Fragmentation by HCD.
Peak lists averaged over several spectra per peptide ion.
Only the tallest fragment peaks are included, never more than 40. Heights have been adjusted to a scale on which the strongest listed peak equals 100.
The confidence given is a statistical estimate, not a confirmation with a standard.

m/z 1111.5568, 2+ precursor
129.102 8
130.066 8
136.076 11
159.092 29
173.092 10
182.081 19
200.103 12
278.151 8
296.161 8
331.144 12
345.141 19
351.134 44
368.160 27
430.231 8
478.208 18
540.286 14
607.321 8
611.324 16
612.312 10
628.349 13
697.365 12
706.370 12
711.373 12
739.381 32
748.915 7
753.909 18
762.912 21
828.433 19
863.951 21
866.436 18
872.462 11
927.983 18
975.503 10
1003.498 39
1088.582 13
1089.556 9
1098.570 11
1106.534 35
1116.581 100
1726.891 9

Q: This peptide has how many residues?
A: The peptide has 20 residues.

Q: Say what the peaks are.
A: y1 +Y = 182.081, y2 +W = 368.160, y9 = 1106.534, b2 +AT = 173.092, b4 +GD = 345.141, b9 = 866.436, b10 +H = 1003.498, b11 +L = 1116.581, b12^2 +P = 607.321, b14^2 +PT = 706.370, b15^2 +L = 762.912, b16^2 +M = 828.433, b17 +A = 1726.891, b17^2 = 863.951, b18^2 +Q = 927.983, y3-H2O = 478.208, b8-H2O = 711.373, b11-H2O = 1098.570, b14-H2O^2 = 697.365, b15-H2O^2 = 753.909, a10 = 975.503, a11 = 1088.582, internal AQ = 200.103, internal PPT-H2O = 278.151, internal PPT = 296.161, internal MAQ = 331.144, internal PPTLM = 540.286, internal PPTLMA = 611.324, imm. Y = 136.076, imm. W = 159.092

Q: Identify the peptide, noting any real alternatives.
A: ATGDIATVHHLPPTLMAQWY (prob. 99%)

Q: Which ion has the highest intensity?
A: The ion b11 gives the peak at m/z 1116.581; it corresponds to the first 11 residues (ATGDIATVHHL), charge 1+.